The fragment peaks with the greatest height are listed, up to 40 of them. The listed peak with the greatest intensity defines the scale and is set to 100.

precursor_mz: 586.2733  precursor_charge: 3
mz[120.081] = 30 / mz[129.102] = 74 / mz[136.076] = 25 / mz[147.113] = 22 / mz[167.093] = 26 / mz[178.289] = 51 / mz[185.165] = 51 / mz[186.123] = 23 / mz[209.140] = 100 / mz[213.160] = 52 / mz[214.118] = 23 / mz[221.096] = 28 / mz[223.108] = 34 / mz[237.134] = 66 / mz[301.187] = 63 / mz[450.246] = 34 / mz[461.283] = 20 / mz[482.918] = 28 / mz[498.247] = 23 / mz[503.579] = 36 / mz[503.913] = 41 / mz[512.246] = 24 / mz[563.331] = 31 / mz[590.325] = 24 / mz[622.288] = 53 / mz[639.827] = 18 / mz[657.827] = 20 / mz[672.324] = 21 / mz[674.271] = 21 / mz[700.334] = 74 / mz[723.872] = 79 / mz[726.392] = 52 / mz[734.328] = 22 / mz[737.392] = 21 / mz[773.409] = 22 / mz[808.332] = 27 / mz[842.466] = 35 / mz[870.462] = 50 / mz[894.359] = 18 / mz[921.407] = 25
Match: HVNVLYHC(cam)YGVGHMA
Est. probability: 0.99
Modifications: carbamidomethylation on C8
Theoretical neutral mass: 1755.7974 Da
Precursor mass error: +0.4 ppm
Share of listed intensity explained: 37%
Bonds covered: 9 of 14
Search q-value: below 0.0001
Protein: Cilia- and flagella-associated protein 300 (Cfap300, Q8CC70)
Location: 253-267
Observed mass: 1755.798 Da
Order not fixed by the main ion series: H1-V2, N3-V4, Y9-G10, V11-G12, M14-A15
Labelled peaks:
immonium Y 136.076
a2 209.140
int. GVG 214.118
y2 221.096
b2 237.134
b4 450.246
b8++ 512.246
b5 563.331
b10++ 622.288
b12++ 700.334
b6 726.392
y7 734.328
y8 894.359

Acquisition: Sample source (organism): Mus musculus. Digestion was done with trypsin. Spectra were recorded on LTQ Orbitrap Elite using HCD fragmentation.